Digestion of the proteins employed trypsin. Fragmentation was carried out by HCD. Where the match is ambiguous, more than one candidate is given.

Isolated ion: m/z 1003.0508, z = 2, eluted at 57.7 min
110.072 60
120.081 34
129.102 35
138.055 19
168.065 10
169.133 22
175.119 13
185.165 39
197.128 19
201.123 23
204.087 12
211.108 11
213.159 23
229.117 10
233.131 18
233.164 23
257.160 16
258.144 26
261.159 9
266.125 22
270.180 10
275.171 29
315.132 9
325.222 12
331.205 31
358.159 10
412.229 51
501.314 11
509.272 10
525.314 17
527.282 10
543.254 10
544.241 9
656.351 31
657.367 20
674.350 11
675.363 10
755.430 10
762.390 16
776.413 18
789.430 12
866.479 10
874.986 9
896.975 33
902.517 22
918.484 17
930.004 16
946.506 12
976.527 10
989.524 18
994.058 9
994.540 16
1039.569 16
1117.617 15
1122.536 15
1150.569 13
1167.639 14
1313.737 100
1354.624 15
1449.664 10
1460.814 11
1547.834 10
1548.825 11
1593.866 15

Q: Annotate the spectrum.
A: 275.17 y2, 412.23 y3, 525.31 y4, 656.35 y5, 755.43 y6, 918.48 y7, 989.52 y8, 1117.62 y9, 1313.74 y11, 657.37 y11²⁺, 1460.81 y12, 1547.83 y13, 896.98 y16²⁺, 946.51 y17²⁺, 213.16 b2, 270.18 b3, 1593.87 b15, 930.00 b17²⁺, 129.10 y1-H2O, 257.16 y2-H2O, 258.14 y2-NH3, 527.28 b6-H2O, 674.35 b7-H2O, 185.17 a2, 994.54 precursor-NH3²⁺, 169.13 int(PV-CO), 197.13 int(PV), 266.13 int(HQ), 325.22 int(PVK), 110.07 imm. H, 120.08 imm. F, 1548.83 y13 13C

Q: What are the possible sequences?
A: IVGSTSFPVKAYVMLHQK (confidence 99%)

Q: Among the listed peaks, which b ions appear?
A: b2, b3, b15 and b17.

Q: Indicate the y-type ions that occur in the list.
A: y2, y3, y4, y5, y6, y7, y8, y9, y11, y12, y13, y16 and y17.